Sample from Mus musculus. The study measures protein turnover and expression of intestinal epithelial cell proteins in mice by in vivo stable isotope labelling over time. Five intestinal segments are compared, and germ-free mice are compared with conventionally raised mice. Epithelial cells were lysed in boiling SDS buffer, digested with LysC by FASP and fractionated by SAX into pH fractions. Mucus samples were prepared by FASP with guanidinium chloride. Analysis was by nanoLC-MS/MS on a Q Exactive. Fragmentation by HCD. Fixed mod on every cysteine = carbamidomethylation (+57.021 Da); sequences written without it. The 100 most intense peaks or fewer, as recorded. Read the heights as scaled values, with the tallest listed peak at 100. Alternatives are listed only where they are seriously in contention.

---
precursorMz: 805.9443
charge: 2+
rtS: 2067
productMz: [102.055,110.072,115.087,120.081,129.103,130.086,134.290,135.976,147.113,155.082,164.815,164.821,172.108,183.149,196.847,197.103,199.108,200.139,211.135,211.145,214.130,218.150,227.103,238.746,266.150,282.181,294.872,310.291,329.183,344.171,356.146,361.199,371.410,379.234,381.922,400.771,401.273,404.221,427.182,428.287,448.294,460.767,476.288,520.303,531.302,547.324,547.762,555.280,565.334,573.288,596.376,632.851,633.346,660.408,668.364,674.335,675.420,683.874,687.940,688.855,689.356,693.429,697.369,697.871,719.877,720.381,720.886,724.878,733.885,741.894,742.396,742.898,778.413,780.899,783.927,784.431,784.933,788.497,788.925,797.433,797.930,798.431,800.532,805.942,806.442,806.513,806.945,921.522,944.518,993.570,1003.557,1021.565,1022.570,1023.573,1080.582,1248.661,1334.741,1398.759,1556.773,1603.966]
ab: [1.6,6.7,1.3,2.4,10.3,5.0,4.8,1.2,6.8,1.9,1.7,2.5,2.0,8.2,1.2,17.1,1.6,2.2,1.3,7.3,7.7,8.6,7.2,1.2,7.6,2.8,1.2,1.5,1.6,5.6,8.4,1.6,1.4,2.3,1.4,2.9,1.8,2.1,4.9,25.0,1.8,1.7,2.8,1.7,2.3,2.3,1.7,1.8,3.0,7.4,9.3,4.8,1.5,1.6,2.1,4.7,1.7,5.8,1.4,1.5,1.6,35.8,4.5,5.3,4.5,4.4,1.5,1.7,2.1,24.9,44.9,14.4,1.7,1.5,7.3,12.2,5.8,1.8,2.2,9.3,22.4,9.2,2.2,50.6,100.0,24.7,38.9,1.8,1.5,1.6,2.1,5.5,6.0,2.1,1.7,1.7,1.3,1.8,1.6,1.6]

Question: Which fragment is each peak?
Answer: y_1 +K 147.11; y_2 +A 218.15; y_5 +PEE 573.29; y_6 +T 674.34; y_9 +HRI 1080.58; b_2 +GR 214.13; b_3 +F 361.20; b_5 +AV 531.30; b_6 +H 668.36; b_11^2 632.85; b_12^2 +E 697.37; y_1-H2O 129.10; y_1-NH3 130.09; y_2-H2O 200.14; y_3-H2O 329.18; y_5-H2O 555.28; b_2-NH3 197.10; b_3-NH3 344.17; b_7-NH3^2 404.22; b_8-NH3^2 460.77; b_9-NH3 1021.57; b_12-NH3^2 688.86; p-NH3^2 797.43; p^2 805.94; int PEE 356.15; int PEEA 427.18; immonium E 102.06; immonium H 110.07; immonium F 120.08; b_12-NH3^2 13C 689.36; b_12^2 13C 697.87; b_9-NH3 13C 1022.57; b_9-NH3 13C2 1023.57

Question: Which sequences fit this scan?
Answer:
1) GRFAVHRITPEEAK - confident, 99%

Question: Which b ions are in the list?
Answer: b2, b3, b5, b6, b11 and b12.

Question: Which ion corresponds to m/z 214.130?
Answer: Identity of m/z 214.130: b_2 - the first 2 residues (GR), charge 1+.